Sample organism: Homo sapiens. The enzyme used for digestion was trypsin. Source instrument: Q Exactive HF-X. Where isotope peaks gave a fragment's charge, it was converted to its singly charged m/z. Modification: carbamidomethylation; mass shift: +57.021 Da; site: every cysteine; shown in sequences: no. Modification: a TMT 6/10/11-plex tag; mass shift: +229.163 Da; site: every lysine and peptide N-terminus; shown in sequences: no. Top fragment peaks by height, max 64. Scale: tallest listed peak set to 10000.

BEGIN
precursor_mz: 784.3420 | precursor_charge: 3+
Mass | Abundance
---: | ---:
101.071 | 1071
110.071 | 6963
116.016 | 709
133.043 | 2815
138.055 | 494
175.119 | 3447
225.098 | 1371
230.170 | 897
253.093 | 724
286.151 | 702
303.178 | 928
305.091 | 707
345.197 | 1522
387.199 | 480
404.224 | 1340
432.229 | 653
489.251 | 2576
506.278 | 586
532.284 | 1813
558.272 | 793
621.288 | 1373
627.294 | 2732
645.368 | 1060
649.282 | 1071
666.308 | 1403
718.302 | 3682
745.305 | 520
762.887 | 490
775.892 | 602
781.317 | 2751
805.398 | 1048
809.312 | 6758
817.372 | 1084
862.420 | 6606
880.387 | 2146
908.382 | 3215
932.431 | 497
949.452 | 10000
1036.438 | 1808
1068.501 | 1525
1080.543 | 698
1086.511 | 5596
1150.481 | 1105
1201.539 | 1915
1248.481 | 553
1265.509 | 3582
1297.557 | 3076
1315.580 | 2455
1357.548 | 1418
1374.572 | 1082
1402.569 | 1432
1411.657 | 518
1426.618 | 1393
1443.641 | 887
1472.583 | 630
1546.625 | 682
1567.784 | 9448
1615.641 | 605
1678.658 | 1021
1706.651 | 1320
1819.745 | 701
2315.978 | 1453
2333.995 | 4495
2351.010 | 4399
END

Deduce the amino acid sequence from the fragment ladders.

With a charge of 3+, the precursor at m/z 784.3420 amounts to 2350.004 Da as a neutral molecule.

For the y series, read from the C-terminus and start from water plus a proton (19.018):
y1 175.119: +156.101 = R
y2 303.178: +128.059 = Q
y3 404.224: +101.046 = T
y4 532.284: +128.060 = Q
y5 645.368: +113.084 = L/I
y6 805.398: +160.030 = C(+57.02)
y7 862.420: +57.022 = G
y8 949.452: +87.032 = S
y9 1086.511: +137.059 = H
y10 1201.539: +115.028 = D
y11 1315.580: +114.041 = N
y12 1443.641: +128.061 = Q
Gap between the last y ion and the whole peptide (MH+): 907.37 = a gap (residues unknown)

From a start of one proton (1.007), the b ions read from the N-terminal end:
b1 345.197: +344.190 = D with the terminal +229.16
b2 432.229: +87.032 = S
b3 489.251: +57.022 = G
b4 649.282: +160.031 = C(+57.02)
b5 809.312: +160.030 = C(+57.02)
b6 908.382: +99.070 = V
b7 1036.438: +128.056 = Q
b8 1150.481: +114.043 = N
b9 1265.509: +115.028 = D
b10 1402.569: +137.060 = H
b12 1546.625: +144.056 = tentatively G + S, order unknown
b13 1706.651: +160.026 = C(+57.02)
b14 1819.745: +113.094 = L/I

Peptide matched to the spectrum: DSGCCVQNDHSGCIQTQR, computed mass 2350.005 Da. Note that the steps do not separate L from I.

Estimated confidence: almost certain
Fragment ions:
  101.071 imm Q
  110.071 imm H
  133.043 imm C(cam)
  175.119 y1
  225.098 internal-HS
  230.170 tag ion
  253.093 internal-DH
  286.151 y2-NH3
  303.178 y2
  305.091 internal-SGC
  345.197 b1
  387.199 y3-NH3
  404.224 y3
  432.229 b2
  489.251 b3
  532.284 y4
  621.288 a4
  645.368 y5
  649.282 b4
  745.305 b11 2+
  781.317 a5
  805.398 y6
  809.312 b5
  862.420 y7
  880.387 a6
  908.382 b6
  932.431 y8-NH3
  949.452 y8
  1036.438 b7
  1068.501 y9-H2O
  1086.511 y9
  1150.481 b8
  1201.539 y10
  1248.481 b9-NH3
  1265.509 b9
  1315.580 y11
  1374.572 a10
  1402.569 b10
  1426.618 y12-NH3
  1443.641 y12
  1472.583 b11-NH3
  1546.625 b12
  1678.658 a13
  1706.651 b13
  1819.745 b14
  2351.010 p